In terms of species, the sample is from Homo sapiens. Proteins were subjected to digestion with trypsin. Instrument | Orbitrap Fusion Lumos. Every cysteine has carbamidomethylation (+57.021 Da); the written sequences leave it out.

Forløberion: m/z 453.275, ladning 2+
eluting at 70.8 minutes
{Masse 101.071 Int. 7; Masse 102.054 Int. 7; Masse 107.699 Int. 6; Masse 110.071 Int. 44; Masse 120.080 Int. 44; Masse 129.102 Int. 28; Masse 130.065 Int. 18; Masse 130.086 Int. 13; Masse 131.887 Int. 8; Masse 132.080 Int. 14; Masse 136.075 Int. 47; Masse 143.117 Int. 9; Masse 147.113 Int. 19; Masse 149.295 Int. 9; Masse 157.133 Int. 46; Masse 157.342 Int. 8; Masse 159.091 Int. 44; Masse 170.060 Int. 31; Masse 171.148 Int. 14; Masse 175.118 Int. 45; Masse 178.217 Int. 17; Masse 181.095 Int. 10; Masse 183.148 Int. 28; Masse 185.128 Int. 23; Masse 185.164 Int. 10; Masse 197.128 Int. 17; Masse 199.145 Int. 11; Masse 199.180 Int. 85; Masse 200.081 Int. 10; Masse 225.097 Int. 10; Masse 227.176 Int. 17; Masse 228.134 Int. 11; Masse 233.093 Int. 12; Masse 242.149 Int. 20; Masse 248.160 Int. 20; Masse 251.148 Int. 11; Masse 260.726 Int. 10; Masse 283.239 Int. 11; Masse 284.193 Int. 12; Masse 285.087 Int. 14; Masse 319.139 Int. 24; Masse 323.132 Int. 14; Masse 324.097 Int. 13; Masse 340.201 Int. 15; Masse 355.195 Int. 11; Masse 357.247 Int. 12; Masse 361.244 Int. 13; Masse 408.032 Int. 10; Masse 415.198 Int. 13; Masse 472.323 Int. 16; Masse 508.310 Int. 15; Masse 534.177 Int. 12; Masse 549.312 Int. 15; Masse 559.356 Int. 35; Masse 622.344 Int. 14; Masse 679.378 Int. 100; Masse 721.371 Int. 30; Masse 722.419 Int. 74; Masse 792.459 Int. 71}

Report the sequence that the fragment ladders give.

Precursor: m/z 453.275; charge: 2+; neutral mass: 904.535 Da.

y series (read from the C-terminus; start 19.018, water plus a proton):
y1 147.113: +128.095 = K
y2 248.160: +101.047 = T
y3 361.244: +113.084 = L/I
y4 508.310: +147.066 = F
y5 622.344: +114.034 = N
y6 679.378: +57.034 = G
y7 792.459: +113.081 = L/I
Step from the last y ion to MH+: 113.08 = L/I

b ladder from the N-terminus, baseline proton = 1.007:
b2 227.176: +226.169 = tentatively L/I + L/I
b3 284.193: +57.017 = G

Calculated mass 904.538 Da; matched peptide ILGNFLTK. These steps cannot tell L from I.

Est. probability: 0.99
Peaks accounted for:
* 120.080 = Imm-F
* 129.102 = y1-H2O
* 130.086 = y1-NH3
* 147.113 = y1
* 199.180 = a2
* 227.176 = b2
* 248.160 = y2
* 284.193 = b3
* 319.139 = internal GNF
* 361.244 = y3
* 508.310 = y4
* 622.344 = y5
* 679.378 = y6
* 792.459 = y7